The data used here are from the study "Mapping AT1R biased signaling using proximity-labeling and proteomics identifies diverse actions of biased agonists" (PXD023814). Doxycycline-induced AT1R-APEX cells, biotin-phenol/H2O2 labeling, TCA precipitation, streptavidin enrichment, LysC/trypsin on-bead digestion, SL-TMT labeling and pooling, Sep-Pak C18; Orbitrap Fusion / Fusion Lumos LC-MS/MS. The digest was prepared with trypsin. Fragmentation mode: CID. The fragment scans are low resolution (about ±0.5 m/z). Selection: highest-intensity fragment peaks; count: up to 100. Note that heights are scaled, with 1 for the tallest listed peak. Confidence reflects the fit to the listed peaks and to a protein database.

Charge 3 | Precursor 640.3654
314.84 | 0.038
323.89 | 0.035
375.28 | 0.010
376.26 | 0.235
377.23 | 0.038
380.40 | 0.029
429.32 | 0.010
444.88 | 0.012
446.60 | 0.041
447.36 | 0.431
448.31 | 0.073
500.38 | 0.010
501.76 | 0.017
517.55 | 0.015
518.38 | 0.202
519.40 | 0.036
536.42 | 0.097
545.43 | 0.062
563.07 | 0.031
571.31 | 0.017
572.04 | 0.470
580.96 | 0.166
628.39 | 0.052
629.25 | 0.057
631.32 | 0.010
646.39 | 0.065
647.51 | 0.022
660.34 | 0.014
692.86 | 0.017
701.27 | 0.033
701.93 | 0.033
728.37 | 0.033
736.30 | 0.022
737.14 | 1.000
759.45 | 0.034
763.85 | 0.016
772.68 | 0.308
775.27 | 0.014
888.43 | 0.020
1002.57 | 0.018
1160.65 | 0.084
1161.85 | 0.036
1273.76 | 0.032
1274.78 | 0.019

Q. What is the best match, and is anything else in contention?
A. [TMT6plex]-WMLDLNSAIQAAK[TMT6plex] (prob. 99%)

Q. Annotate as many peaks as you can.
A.
376.26 y1
447.36 y2
518.38 y3
646.39 y4
323.89 y4(2+)
759.45 y5
380.40 y5(2+)
888.43 b5
1002.57 b6
545.43 b7(2+)
1160.65 b8
580.96 b8(2+)
1273.76 b9
737.14 b11(2+)
772.68 b12(2+)
536.42 b7-18(2+)
572.04 b8-18(2+)
377.23 y1 iso1
448.31 y2 iso1
647.51 y4 iso1
1274.78 b9 iso1

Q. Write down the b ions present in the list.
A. b5, b6, b7, b8, b9, b11 and b12.

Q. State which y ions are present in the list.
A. y1, y2, y3, y4 and y5.